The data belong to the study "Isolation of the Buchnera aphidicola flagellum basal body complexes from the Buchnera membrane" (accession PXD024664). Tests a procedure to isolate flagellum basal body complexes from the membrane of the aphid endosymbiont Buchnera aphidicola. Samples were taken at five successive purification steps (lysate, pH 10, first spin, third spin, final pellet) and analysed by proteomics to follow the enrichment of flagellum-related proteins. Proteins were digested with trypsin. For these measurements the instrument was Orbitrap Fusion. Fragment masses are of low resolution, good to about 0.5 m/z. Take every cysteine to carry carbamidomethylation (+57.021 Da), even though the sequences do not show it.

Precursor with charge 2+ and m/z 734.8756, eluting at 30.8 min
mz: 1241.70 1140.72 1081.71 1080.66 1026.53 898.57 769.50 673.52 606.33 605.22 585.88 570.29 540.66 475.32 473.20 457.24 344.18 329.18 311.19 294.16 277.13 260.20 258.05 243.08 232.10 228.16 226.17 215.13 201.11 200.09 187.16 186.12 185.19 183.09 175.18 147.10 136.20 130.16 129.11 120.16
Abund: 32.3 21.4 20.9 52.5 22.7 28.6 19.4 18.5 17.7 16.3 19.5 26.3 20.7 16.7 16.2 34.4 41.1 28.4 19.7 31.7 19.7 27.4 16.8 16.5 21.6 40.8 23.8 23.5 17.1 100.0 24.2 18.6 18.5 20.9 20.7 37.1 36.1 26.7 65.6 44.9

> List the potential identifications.
NITNQEAQIYFK 0.99

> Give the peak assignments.
200.09 a2 | 129.11 y1-H2O | 120.16 Imm-F | 228.16 b2 | 147.10 y1 | 136.20 Imm-Y | 457.24 y3 | 1241.70 y10 | 294.16 y2 | 898.57 y7 | 329.18 b3 | 570.29 y4 | 1026.53 y8 | 1140.72 y9 | 277.13 y2-NH3 | 311.19 b3-H2O | 769.50 y6